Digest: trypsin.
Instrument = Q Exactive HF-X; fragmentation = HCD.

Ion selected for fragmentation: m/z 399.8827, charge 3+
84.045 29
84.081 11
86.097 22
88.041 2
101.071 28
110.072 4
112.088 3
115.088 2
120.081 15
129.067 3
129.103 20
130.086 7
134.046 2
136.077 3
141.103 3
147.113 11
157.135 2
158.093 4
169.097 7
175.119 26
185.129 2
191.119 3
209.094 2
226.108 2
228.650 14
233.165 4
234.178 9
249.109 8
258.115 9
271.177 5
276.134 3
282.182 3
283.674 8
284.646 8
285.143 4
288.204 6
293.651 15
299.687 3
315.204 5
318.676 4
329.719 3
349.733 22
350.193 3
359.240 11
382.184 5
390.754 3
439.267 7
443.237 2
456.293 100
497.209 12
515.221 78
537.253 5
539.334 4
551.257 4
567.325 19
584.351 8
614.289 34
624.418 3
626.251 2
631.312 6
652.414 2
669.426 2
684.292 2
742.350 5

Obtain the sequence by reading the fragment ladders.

The neutral mass is 1196.626 Da for the 3+ precursor at m/z 399.8827.

y ions in order from the C-terminus, measured from water plus a proton (19.018):
y1 175.119: +156.101 = R
y2 288.204: +113.085 = L/I
y3 359.240: +71.036 = A
y4 456.293: +97.053 = P
y5 584.351: +128.058 = Q
From the last y ion to the intact peptide (MH+): 613.28 = an unread stretch

Take a proton (1.007) as the start and read the b series from the N-terminus:
b 515.221: +514.214 = an unread stretch
b 614.289: +99.068 = V
b 742.350: +128.061 = Q

So far the sequence reads <gap 514.214>VQPALR, with masses in place of the unread parts. Leu and Ile weigh the same, so both are written L.

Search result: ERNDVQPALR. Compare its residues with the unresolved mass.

514.214 = ERND (calculated 514.214)
Calculated mass 1196.626 Da; observed 1196.626 Da.

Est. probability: 99%
Fragment assignments: Imm-E-H2O (84.045) | Imm-L/I (86.097) | Imm-D (88.041) | Imm-Q (101.071) | Imm-R-NH3 (112.088) | internal PA-CO (141.103) | internal AL-CO (157.135) | y(1)-NH3 (158.093) | internal PA (169.097) | y(1) (175.119) | internal AL (185.129) | y(4)++ (228.650) | b(4)-H2O++ (249.109) | b(4)++ (258.115) | y(2)-NH3 (271.177) | internal PAL (282.182) | y(2) (288.204) | y(3) (359.240) | b(3)-H2O (382.184) | y(4)-NH3 (439.267) | y(4) (456.293) | b(4)-H2O (497.209) | b(4) (515.221) | y(5)-NH3 (567.325) | y(5) (584.351) | b(5) (614.289) | b(6) (742.350)